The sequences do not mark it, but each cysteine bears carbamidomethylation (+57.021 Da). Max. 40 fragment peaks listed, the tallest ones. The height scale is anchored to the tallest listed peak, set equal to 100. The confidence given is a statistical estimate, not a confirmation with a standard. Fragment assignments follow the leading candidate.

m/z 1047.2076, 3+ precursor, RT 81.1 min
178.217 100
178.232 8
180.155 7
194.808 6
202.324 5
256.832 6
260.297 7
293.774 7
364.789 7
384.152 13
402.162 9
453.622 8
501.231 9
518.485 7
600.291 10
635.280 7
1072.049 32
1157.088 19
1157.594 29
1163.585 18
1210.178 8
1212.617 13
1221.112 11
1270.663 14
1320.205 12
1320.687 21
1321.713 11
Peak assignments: b4-H2O+ 384.152, b4+ 402.162, b5+ 501.231, b6+ 600.291, y18++ 1072.049, y20++ 1157.088, y20++ 13C 1157.594, y10+ 1163.585, y21-NH3++ 1212.617, y21++ 1221.112, y22++ 1270.663, y23++ 1320.205
Rank 1: DQSAVVVQGLPEGVAFK[GG]HPENYDLATLK (90%)
Modified residues: a diglycine remnant of ubiquitin on K17; Monoisotopic mass: 3138.5986 Da; Mass error: +0.8 ppm; Backbone bonds with an ion: 7 of 27; Protein's organism: Homo sapiens; Residues the ladder does not order: D1-A4, G9-L10, P11-H18, P19-K28

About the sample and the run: The sample material stems from Homo sapiens. Sample details: strain: HEK293T; material: cells; genotype: mysterin ATPase mutant (K2426A/K2775A) overexpression; extract: K-ε-GG ubiquitin remnant peptide enrichment. The digestion used trypsin. MS/MS on Orbitrap Fusion Lumos, fragmentation by HCD.